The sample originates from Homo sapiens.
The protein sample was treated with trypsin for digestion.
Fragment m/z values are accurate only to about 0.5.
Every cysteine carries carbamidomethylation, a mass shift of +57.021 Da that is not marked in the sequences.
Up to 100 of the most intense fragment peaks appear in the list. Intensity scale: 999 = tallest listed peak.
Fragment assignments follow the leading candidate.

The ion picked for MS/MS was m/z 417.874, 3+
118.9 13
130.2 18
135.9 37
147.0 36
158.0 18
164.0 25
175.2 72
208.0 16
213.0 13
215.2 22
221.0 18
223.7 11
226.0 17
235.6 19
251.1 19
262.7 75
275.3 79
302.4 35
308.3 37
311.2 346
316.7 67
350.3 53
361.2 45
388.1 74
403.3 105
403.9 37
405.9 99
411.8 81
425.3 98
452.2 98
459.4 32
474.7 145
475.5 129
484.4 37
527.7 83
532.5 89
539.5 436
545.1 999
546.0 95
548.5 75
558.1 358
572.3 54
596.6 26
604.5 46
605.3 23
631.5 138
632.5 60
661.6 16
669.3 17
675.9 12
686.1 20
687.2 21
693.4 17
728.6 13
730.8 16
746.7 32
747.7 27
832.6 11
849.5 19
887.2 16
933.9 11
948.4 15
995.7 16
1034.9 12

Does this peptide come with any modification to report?
Yes. Present: an acetaldehyde adduct on the N-terminus.

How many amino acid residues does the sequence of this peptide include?
Length: 10 residues.

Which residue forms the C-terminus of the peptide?
R = arginine.

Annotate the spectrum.
164.0: b(1), 175.2: y(1), 302.4: b(5)-18^2+, 311.2: b(5)^2+, 350.3: b(3), 403.3: y(3), 425.3: b(7)^2+, 452.2: y(7)^2+, 474.7: b(8)^2+, 532.5: y(4), 539.5: b(9)^2+, 545.1: y(9)^2+, 631.5: y(5), 632.5: y(5) 13C

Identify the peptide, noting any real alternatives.
1) [Delta:H(2)C(2)]-HGERDVEVER (very likely)

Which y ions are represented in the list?
y1, y3, y4, y5, y7 and y9.

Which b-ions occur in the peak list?
b1, b3, b5, b7, b8 and b9.

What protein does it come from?
Plectin (PLEC, Q15149), residues 1304 to 1313.